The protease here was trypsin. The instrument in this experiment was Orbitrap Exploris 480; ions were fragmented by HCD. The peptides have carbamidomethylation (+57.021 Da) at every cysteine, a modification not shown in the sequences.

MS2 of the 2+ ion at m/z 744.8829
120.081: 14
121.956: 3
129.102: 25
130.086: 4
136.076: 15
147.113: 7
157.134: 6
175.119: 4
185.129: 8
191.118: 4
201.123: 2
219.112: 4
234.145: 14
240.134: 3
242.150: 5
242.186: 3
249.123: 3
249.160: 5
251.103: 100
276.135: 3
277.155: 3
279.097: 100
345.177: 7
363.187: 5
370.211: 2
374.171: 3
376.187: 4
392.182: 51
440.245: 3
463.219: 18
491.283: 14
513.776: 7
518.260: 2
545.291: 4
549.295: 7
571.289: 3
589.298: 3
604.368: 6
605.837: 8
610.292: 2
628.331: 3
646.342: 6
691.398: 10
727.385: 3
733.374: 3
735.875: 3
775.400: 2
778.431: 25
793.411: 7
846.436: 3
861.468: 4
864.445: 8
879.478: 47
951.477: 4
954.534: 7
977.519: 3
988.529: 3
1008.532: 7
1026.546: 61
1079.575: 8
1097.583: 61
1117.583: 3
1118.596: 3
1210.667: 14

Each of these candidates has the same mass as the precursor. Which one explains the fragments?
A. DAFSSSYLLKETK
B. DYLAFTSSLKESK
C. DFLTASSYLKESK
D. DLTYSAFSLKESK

Answer: B, DYLAFTSSLKESK. Count of matched b and y ions: 2 for A, 19 for B, 6 for C and 6 for D.

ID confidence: 0.99
Fragment assignments:
147.113 → y1
234.145 → y2
363.187 → y3
491.283 → y4
604.368 → y5
691.398 → y6
778.431 → y7
879.478 → y8
440.245 → y8²⁺
1026.546 → y9
513.776 → y9²⁺
1097.583 → y10
549.295 → y10²⁺
1210.667 → y11
605.837 → y11²⁺
279.097 → b2
392.182 → b3
463.219 → b4
610.292 → b5
129.102 → y1-H2O
130.086 → y1-NH3
345.177 → y3-H2O
861.468 → y8-H2O
1008.532 → y9-H2O
1079.575 → y10-H2O
374.171 → b3-H2O
251.103 → a2
735.875 → prec-H2O²⁺
157.134 → internal LA-CO
185.129 → internal LA
191.118 → internal AF-CO
201.123 → internal SL
219.112 → internal AF
242.186 → internal LK
249.123 → internal FT
249.160 → internal YL-CO
277.155 → internal YL
120.081 → imm. F
136.076 → imm. Y